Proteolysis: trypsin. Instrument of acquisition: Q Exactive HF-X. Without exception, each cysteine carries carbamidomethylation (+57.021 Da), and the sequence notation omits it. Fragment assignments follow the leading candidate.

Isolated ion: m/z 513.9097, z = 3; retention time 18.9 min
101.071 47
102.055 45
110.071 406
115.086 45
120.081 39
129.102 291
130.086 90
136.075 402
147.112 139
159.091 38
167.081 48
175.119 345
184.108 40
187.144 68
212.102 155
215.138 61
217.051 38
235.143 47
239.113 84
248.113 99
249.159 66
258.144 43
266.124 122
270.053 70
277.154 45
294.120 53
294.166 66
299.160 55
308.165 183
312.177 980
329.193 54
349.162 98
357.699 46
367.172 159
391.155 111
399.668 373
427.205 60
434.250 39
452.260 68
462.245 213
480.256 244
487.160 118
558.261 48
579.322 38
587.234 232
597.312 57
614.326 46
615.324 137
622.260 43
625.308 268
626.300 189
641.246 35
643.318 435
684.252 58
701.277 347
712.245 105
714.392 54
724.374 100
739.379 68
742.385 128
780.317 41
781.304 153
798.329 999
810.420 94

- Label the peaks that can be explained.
  a2 (101.071); imm. H (110.071); imm. Y (136.075); y1 (175.119); internal-PN-CO (184.108); internal-TL-CO (187.144); internal-PN (212.102); internal-TL (215.138); internal-HT (239.113); b3-H2O (248.113); internal-LY-CO (249.159); b3 (266.124); internal-LY (277.154); y4 2+ (294.120); y2-H2O (294.166); y2 (312.177); b4-H2O (349.162); b4 (367.172); y6-NH3 2+ (391.155); y6 2+ (399.668); y3 (427.205); a5 (452.260); b5-H2O (462.245); b5 (480.256); internal-PNCD (487.160); y4 (587.234); a6 (615.324); b6-H2O (625.308); b6 (643.318); y5-NH3 (684.252); y5 (701.277); a7 (714.392); b7-H2O (724.374); b7 (742.385); y6-H2O (780.317); y6-NH3 (781.304); y6 (798.329)

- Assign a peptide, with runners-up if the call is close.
  1) GAHTLYVPNCDHR	0.99